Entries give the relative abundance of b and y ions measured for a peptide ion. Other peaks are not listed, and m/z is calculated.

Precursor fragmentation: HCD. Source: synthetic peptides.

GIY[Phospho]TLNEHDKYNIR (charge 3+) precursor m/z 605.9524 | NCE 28
> m/z=171.113, I=10 b2
> m/z=175.119, I=5 y1
> m/z=414.142, I=7 b3
> m/z=473.249, I=6 y7 2+
> m/z=515.190, I=4 b4
> m/z=537.770, I=2 y8 2+
> m/z=565.309, I=2 y4
> m/z=594.791, I=16 y9 2+
> m/z=651.333, I=15 y10 2+
> m/z=693.404, I=5 y5
> m/z=701.857, I=26 y11 2+
> m/z=808.431, I=5 y6
> m/z=823.372, I=100 y12 2+
> m/z=945.490, I=2 y7

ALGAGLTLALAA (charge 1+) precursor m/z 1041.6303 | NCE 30
> m/z=242.150, I=61 b3
> m/z=313.187, I=55 b4
> m/z=370.208, I=71 b5
> m/z=483.293, I=100 b6
> m/z=584.340, I=73 b7
> m/z=697.424, I=61 b8
> m/z=768.461, I=96 b9
> m/z=881.545, I=53 b10

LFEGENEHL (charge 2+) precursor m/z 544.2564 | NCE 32
> m/z=132.102, I=4 y1
> m/z=261.160, I=40 b2
> m/z=269.161, I=62 y2
> m/z=390.202, I=2 b3
> m/z=398.203, I=11 y3
> m/z=478.709, I=2 b8 2+
> m/z=487.714, I=3 y8 2+
> m/z=512.246, I=16 y4
> m/z=641.289, I=7 y5
> m/z=698.310, I=75 y6
> m/z=827.353, I=100 y7
> m/z=956.411, I=5 b8
> m/z=974.421, I=41 y8

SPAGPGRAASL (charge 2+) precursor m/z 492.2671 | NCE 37
> m/z=132.102, I=8 y1
> m/z=185.092, I=47 b2
> m/z=219.134, I=7 y2
> m/z=256.129, I=17 b3
> m/z=313.151, I=7 b4
> m/z=336.195, I=8 y7 2+
> m/z=364.706, I=2 y8 2+
> m/z=383.204, I=4 b9 2+
> m/z=448.751, I=16 y10 2+
> m/z=517.309, I=2 y5
> m/z=574.331, I=7 y6
> m/z=623.326, I=2 b7
> m/z=671.383, I=51 y7
> m/z=694.363, I=2 b8
> m/z=728.405, I=97 y8
> m/z=765.400, I=4 b9
> m/z=799.442, I=100 y9
> m/z=852.432, I=2 b10
> m/z=896.495, I=4 y10

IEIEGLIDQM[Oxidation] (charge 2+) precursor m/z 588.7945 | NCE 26
> m/z=166.053, I=100 y1
> m/z=243.134, I=56 b2
> m/z=294.112, I=32 y2
> m/z=356.218, I=11 b3
> m/z=409.139, I=52 y3
> m/z=485.261, I=11 b4
> m/z=522.223, I=57 y4
> m/z=542.282, I=38 b5
> m/z=655.366, I=58 b6
> m/z=692.328, I=13 y6
> m/z=768.450, I=17 b7
> m/z=821.371, I=7 y7
> m/z=883.477, I=11 b8
> m/z=934.455, I=9 y8
> m/z=1011.536, I=8 b9